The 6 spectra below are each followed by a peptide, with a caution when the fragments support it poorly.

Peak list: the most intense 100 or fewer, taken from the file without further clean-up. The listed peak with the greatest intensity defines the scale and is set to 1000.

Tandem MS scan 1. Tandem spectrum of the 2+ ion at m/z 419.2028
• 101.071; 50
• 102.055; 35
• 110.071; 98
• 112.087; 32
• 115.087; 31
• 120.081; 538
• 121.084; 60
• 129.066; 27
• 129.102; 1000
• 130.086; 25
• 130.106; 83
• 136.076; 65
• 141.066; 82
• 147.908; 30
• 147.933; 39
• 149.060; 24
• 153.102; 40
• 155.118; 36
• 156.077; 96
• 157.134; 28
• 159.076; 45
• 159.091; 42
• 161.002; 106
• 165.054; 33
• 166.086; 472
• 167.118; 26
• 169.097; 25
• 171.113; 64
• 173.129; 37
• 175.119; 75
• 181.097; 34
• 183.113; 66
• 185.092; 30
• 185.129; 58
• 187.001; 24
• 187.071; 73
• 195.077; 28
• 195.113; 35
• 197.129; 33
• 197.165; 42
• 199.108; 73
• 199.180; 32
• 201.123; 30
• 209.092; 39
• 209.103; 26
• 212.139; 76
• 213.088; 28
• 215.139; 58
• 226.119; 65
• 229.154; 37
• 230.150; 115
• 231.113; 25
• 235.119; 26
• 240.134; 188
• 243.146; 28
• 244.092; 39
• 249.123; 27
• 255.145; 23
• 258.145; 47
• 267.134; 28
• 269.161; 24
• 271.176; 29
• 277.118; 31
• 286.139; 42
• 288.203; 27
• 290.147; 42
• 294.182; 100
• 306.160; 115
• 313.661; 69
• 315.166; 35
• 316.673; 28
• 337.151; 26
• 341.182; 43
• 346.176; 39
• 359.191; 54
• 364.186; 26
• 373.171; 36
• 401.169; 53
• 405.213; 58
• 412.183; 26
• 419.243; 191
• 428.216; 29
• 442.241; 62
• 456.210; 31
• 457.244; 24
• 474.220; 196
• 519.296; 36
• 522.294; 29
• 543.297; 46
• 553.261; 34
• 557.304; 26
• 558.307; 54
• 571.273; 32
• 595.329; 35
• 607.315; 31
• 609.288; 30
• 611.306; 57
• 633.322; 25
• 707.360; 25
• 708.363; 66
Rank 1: TKEDPTF (85%); something unlisted (15%)
Bonds covered: 5 of 6
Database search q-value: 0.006
Measured neutral mass: 836.391 Da
What each peak is: 102.055 = immonium E | 120.081 = immonium F | 121.084 = immonium F isotope | 166.086 = y1 | 212.139 = b2-H2O | 230.150 = b2 | 249.123 = y2-H2O | 267.134 = y2 | 286.139 = b5++ | 341.182 = b3-H2O | 346.176 = y3-H2O | 359.191 = b3 | 364.186 = y3 | 373.171 = int(KED) | 456.210 = b4-H2O | 474.220 = b4 | 553.261 = b5-H2O | 571.273 = b5

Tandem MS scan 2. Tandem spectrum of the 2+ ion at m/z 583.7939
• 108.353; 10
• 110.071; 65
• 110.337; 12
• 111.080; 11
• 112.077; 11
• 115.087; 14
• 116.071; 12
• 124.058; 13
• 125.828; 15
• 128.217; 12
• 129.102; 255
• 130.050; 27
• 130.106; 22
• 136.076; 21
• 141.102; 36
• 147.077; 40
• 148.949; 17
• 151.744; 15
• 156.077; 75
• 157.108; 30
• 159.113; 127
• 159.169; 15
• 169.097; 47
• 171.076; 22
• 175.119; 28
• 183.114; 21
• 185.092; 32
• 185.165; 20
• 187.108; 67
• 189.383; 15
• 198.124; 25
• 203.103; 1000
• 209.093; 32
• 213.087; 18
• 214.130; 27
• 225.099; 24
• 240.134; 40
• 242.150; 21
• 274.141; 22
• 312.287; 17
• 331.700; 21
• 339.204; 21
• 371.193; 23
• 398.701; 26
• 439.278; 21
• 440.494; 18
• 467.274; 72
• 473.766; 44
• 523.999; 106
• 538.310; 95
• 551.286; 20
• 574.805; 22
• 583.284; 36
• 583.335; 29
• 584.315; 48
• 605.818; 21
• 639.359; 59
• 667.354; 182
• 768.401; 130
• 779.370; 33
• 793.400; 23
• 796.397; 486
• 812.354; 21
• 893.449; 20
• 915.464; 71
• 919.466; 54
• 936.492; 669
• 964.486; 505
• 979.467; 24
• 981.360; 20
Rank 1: unknown
Measured neutral mass: 1165.573 Da

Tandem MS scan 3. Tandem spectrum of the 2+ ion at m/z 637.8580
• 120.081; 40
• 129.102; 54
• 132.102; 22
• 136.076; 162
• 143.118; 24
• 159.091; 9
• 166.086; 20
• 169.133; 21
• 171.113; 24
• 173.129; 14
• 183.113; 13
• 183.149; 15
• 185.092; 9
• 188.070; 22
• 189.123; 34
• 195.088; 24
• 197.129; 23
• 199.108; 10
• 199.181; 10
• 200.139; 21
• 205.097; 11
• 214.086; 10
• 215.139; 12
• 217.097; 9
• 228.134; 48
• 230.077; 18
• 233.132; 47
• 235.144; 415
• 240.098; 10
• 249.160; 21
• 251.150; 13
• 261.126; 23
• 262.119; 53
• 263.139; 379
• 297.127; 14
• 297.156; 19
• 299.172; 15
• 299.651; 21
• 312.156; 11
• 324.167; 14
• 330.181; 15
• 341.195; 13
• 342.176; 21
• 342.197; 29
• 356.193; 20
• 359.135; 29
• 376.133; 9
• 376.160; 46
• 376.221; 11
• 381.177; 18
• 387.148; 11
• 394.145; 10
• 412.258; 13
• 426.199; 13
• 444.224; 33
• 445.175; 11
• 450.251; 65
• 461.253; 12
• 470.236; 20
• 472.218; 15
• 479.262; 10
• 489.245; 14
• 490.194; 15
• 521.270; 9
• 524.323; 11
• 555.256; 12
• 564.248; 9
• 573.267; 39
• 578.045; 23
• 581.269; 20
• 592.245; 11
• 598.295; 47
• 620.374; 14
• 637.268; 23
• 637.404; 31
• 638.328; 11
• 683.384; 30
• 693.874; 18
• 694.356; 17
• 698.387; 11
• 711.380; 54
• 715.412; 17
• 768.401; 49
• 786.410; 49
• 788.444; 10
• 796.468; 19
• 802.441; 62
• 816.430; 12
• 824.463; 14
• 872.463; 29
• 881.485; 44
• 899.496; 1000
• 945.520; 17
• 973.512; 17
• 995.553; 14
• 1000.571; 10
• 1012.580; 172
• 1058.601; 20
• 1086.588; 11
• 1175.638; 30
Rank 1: VYIPSREQLGL (99%)
Bonds covered: 8 of 10
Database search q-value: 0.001
Measured neutral mass: 1273.701 Da
What each peak is: 132.102 = y1 | 136.076 = immonium Y | 171.113 = y2-H2O | 185.092 = int(PS) | 189.123 = y2 | 235.144 = a2 | 263.139 = b2 | 299.172 = int(QLG) | 341.195 = int(PSR) | 376.221 = b3 | 412.258 = y4-H2O | 450.251 = y8++ | 470.236 = int(PSRE) | 598.295 = int(PSREQ) | 711.380 = int(PSREQL) | 715.412 = y6 | 802.441 = y7 | 881.485 = y8-H2O | 899.496 = y8 | 945.520 = a8 | 973.512 = b8 | 995.553 = y9-NH3 | 1012.580 = y9 | 1058.601 = a9 | 1086.588 = b9 | 1175.638 = y10

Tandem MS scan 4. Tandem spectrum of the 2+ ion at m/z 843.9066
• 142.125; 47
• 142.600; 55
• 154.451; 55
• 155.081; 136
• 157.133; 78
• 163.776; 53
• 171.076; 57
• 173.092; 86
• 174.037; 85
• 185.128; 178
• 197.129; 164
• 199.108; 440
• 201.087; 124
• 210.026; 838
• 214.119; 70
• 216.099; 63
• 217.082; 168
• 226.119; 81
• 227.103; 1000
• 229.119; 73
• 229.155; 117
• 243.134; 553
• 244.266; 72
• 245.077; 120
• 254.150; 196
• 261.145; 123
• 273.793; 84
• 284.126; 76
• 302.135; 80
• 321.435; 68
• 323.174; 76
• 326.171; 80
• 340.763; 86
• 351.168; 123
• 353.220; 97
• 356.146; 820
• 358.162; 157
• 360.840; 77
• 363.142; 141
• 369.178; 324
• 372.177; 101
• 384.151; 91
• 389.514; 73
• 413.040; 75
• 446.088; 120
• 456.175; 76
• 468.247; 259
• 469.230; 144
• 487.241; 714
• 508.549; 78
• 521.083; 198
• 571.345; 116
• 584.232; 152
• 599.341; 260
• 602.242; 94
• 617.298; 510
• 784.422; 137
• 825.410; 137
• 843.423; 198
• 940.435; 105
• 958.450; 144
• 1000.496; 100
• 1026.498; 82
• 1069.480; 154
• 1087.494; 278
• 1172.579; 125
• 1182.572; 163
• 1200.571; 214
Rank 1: EATDGQKLDELPEEL (99%)
Bonds covered: 7 of 14
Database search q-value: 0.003
Measured neutral mass: 1685.799 Da
What each peak is: 173.092 = a2 | 201.087 = b2 | 243.134 = y2-H2O | 261.145 = y2 | 284.126 = b3-H2O | 302.135 = b3 | 356.146 = int(PEE) | 358.162 = int(LDE) | 372.177 = y3-H2O | 456.175 = b5-H2O | 469.230 = y4-H2O | 487.241 = y4 | 584.232 = b6-H2O | 602.242 = b6 | 825.410 = b8-H2O | 940.435 = b9-H2O | 958.450 = b9 | 1069.480 = b10-H2O | 1087.494 = b10 | 1172.579 = a11 | 1182.572 = b11-H2O | 1200.571 = b11

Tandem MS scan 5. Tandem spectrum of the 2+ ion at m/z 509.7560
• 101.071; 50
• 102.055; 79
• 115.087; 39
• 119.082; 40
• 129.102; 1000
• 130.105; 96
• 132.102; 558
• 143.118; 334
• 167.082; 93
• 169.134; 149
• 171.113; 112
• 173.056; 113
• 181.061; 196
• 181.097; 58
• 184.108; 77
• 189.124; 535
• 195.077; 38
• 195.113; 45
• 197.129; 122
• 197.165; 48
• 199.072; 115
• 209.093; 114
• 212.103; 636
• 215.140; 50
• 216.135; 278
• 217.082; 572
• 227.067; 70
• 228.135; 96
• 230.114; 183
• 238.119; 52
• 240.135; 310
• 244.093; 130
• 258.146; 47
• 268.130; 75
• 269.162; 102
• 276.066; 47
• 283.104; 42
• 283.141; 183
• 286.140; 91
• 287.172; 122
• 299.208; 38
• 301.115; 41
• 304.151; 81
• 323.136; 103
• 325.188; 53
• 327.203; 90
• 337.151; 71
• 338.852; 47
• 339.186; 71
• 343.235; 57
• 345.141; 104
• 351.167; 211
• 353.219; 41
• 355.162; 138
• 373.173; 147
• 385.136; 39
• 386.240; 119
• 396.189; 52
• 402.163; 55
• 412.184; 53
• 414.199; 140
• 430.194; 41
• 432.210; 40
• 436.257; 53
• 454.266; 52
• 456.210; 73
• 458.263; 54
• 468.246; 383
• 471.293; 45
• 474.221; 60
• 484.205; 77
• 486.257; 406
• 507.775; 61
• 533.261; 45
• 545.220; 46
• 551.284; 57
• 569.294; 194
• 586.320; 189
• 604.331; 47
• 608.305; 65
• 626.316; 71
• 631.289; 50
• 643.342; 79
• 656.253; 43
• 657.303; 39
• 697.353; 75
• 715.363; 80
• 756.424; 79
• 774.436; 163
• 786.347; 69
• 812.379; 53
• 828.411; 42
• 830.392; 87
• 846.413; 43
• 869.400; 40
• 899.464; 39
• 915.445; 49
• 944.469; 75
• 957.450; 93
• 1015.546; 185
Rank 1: DEKLTQDGL (99%)
Bonds covered: 7 of 8
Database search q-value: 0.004
Measured neutral mass: 1017.497 Da
What each peak is: 101.071 = immonium Q | 102.055 = immonium E | 132.102 = y1 | 171.113 = y2-H2O | 189.124 = y2 | 217.082 = a2 | 227.067 = b2-H2O | 286.140 = y3-H2O | 301.115 = int(QDG) | 304.151 = y3 | 343.235 = int(KLT) | 345.141 = int(TQD) | 355.162 = b3-H2O | 373.173 = b3 | 402.163 = int(TQDG) | 414.199 = y4-H2O | 432.210 = y4 | 458.263 = a4 | 468.246 = b4-H2O | 471.293 = int(KLTQ) | 486.257 = b4 | 533.261 = y5 | 569.294 = b5-H2O | 697.353 = b6-H2O | 715.363 = b6 | 756.424 = y7-H2O | 774.436 = y7 | 812.379 = b7-H2O | 830.392 = b7 | 869.400 = b8-H2O

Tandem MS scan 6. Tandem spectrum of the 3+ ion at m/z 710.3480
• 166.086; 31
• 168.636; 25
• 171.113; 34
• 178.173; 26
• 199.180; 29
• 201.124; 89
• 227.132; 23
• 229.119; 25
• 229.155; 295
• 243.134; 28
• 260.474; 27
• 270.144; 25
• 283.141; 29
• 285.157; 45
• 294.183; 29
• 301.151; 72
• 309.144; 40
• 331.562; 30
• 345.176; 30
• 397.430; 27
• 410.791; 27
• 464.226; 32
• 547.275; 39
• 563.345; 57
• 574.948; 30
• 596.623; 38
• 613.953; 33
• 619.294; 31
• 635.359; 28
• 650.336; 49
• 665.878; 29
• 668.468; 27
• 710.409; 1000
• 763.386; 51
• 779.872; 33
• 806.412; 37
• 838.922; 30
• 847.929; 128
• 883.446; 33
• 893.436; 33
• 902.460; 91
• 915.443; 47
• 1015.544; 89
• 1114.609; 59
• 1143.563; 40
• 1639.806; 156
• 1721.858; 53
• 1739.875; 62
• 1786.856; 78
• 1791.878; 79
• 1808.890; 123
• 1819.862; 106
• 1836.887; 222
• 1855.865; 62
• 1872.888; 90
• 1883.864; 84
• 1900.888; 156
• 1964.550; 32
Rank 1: DLSREKELGDRPENM(ox)NPL (90%)
Bonds covered: 8 of 17
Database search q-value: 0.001
Measured neutral mass: 2128.022 Da
What each peak is: 201.124 = a2 | 229.119 = b2 | 229.155 = y2 | 301.151 = b5++ | 650.336 = b11++ | 763.386 = b13++ | 1143.563 = b10 | 1639.806 = b14 | 1786.856 = b15 | 1836.887 = b16-CH4SO | 1872.888 = a16 | 1883.864 = b16-NH3 | 1900.888 = b16

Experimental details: The biological material was derived from Caenorhabditis elegans. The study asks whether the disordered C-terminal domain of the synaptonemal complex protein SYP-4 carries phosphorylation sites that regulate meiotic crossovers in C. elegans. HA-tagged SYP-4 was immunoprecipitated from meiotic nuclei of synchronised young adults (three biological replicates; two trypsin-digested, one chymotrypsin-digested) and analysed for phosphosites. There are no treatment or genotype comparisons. Protease for the digest: chymotrypsin.